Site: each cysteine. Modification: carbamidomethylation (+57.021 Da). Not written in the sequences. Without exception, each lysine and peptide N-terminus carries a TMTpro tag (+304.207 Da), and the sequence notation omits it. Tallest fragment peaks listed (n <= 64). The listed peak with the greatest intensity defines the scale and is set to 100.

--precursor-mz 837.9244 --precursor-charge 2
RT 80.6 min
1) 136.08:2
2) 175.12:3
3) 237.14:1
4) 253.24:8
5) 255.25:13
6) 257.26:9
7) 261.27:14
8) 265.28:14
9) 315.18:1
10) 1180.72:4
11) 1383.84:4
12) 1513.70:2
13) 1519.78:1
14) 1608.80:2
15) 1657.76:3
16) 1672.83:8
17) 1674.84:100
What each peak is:
- 175.12: y1
- 1674.84: precursor
- 136.08: immonium Y
Proposed sequence: CSNYSTQELLR
Assignment confidence: tentative
Measured neutral mass: 1673.834 Da

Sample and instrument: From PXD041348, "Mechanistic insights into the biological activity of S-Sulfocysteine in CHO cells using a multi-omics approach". Species of origin: Cricetulus griseus. The study examines how S-sulfocysteine, a cysteine derivative used in feeds, is taken up and metabolized by antibody-producing CHO-K1 GS cells during a fed-batch process. Cells fed cysteine or S-sulfocysteine were sampled over culture days for metabolomics and TMT-based proteomics. These runs are high-pH fractions of one TMT-multiplexed day-10 proteome sample. Recorded for this sample: run type: fraction series; strain: CHO-K1 GS; material: cells; extract: tryptic peptides, high pH reversed-phase fraction; fraction: fraction 2. Protein cleavage by trypsin. The instrument was timsTOF Pro.